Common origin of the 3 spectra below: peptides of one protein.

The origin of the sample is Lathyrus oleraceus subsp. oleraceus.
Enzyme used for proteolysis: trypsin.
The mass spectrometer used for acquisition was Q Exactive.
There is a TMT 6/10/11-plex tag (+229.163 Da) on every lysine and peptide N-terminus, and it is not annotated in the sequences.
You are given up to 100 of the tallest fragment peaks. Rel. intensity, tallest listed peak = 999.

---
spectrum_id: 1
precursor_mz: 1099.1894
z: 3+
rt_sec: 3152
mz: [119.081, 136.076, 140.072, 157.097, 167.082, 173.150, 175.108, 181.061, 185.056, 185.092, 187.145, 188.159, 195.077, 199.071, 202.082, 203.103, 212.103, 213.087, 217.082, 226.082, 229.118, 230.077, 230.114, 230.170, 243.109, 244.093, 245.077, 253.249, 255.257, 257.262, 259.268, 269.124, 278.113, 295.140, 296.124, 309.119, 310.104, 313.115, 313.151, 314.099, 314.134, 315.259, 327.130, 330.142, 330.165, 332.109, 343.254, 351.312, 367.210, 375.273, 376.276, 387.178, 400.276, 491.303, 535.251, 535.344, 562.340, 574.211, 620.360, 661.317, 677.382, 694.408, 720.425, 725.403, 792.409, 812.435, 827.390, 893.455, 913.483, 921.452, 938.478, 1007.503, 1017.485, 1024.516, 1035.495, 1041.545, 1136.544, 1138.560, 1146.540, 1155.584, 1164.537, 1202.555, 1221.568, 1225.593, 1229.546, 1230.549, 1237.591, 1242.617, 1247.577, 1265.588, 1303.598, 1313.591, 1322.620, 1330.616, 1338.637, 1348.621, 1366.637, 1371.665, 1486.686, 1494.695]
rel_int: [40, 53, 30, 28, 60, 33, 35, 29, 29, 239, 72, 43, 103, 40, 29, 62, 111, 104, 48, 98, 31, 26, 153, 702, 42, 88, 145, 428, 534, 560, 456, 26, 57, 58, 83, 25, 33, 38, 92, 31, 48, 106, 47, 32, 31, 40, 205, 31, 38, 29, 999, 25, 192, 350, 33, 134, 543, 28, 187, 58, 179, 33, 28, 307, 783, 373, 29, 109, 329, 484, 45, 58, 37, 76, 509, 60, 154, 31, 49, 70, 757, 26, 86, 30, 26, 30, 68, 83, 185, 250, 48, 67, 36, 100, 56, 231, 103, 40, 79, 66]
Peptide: LGYGGDENETTQTTIDESNQTSYADK [near certain, 99%]
Marked peaks:
376.276	y1
792.409	b6
1164.537	b9
230.170	intact tag
562.340	y3
1035.495	b8
921.452	b7
812.435	y5
491.303	y2
913.483	y6
725.403	y4
1265.588	b10
185.092	TT-18 internal
1348.621	b11-18
343.254	b1
400.276	b2
620.360	b4
1247.577	b10-18
677.382	b5
1136.544	a9
230.114	TQ internal
245.077	DE internal
535.344	a3
212.103	TQ-18 internal
893.455	a7
315.259	a1
1366.637	b11
226.082	EN-18 internal
244.093	EN internal
1242.617	y9
1486.686	y11
1024.516	y7-17
1155.584	y8
1237.591	a10
1494.695	b12
203.103	TT internal
1041.545	y7
1007.503	a8
278.113	GYG internal
1338.637	a11
136.076	Y immonium
217.082	ES internal
243.109	NQ internal
332.109	DES internal
199.071	ES-18 internal
1371.665	y10
1017.485	b8-18
175.108	TT-28 internal
330.142	SNQ internal
1138.560	y8-17
330.165	TID internal
314.099	DES-18 internal
229.118	ID internal
1225.593	y9-17
202.082	SN internal
230.077	GGD internal

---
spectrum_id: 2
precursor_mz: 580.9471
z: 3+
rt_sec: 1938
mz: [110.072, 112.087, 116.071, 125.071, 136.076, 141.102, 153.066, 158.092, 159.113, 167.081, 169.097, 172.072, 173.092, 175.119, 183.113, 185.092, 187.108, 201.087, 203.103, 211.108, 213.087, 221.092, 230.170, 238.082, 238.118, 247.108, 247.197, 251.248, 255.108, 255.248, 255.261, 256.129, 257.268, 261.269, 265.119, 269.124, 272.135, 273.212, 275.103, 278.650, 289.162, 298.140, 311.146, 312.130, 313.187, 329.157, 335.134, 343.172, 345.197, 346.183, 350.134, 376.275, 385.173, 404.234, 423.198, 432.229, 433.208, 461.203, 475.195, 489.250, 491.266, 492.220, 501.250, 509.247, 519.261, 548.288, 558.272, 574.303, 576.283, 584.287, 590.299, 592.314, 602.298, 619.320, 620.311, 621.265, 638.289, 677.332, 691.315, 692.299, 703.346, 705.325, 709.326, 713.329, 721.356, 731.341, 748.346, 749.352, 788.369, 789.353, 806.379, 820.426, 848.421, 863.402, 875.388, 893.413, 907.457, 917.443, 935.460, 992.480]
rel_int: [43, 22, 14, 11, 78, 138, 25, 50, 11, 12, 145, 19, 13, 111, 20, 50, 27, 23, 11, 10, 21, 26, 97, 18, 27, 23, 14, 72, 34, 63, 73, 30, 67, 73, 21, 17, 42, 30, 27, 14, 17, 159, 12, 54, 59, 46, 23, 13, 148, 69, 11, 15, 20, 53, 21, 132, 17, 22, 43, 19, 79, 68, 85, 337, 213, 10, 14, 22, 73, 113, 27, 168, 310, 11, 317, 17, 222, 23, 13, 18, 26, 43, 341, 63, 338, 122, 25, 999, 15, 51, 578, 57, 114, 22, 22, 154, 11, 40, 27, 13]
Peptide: DSSTEVSPAEYGNR [near certain, 99%]
Marked peaks:
749.352	b5
806.379	y7
709.326	y6
721.356	a5
509.247	y4
620.311	b4
602.298	b4-18
638.289	y5
519.261	b3
592.314	a4
298.140	PAE internal
893.413	y8
345.197	b1
169.097	PA internal
141.102	PA-28 internal
432.229	b2
731.341	b5-18
848.421	b6
175.119	y1
230.170	intact tag
501.250	b3-18
491.266	a3
136.076	Y immonium
346.183	y3
492.220	y4-17
820.426	a6
404.234	a2
789.353	y7-17
185.092	SP internal
158.092	y1-17
329.157	y3-17
272.135	y2-17
917.443	b7-18
256.129	SPA internal
187.108	VS internal
238.118	SPA-18 internal
935.460	b7
221.092	YG internal
201.087	AE internal
335.134	YGN internal
112.087	R-17 immonium
461.203	PAEY internal
385.173	SPAE internal
172.072	GN internal
692.299	y6-17
621.265	y5-17
289.162	y2
788.369	y7-18
691.315	y6-18
173.092	AE-28 internal
992.480	y9
167.081	SP-18 internal
159.113	VS-28 internal
907.457	a7
350.134	EYG internal

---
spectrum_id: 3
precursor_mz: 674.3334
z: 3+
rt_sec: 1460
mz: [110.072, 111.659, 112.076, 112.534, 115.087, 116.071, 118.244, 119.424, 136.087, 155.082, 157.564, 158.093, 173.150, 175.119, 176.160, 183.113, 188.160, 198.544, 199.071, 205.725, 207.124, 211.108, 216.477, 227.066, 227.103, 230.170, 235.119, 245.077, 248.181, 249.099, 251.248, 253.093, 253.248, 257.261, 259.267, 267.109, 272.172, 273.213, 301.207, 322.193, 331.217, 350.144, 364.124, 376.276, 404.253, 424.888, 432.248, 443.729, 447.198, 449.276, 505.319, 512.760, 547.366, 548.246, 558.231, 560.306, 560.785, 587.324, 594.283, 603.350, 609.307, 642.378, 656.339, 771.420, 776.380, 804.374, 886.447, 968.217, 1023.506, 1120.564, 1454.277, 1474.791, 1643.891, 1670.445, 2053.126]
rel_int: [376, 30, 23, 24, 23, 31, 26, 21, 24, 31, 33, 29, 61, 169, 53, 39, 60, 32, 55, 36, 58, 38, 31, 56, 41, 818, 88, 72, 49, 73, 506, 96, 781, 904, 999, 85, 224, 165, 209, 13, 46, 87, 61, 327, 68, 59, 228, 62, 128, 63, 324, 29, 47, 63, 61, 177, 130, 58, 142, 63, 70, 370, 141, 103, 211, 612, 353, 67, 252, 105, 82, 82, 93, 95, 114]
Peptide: AMQDEPPHDEHEK [near certain, 99%]
Marked peaks:
230.170	intact tag
804.374	b5
110.072	H immonium
642.378	y3
886.447	y5
376.276	y1
505.319	y2
1023.506	y6
432.248	b2
776.380	a5
301.207	b1
560.306	b3
273.213	a1
560.785	y7(2+)
447.198	PPHD internal
1120.564	y7
771.420	y4
350.144	PHD internal
609.307	y8(2+)
404.253	a2
443.729	y5(2+)

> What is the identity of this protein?
Low-temperature-induced 65 kDa protein (KIW84_012911, A0A9D5BIT4, Pisum sativum).

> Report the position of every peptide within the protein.
AMQDEPPHDEHEK (5-17), LGYGGDENETTQTTIDESNQTSYADK (619-644), DSSTEVSPAEYGNR (856-869).

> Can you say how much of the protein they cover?
53 of the 1036 residues, or 5%.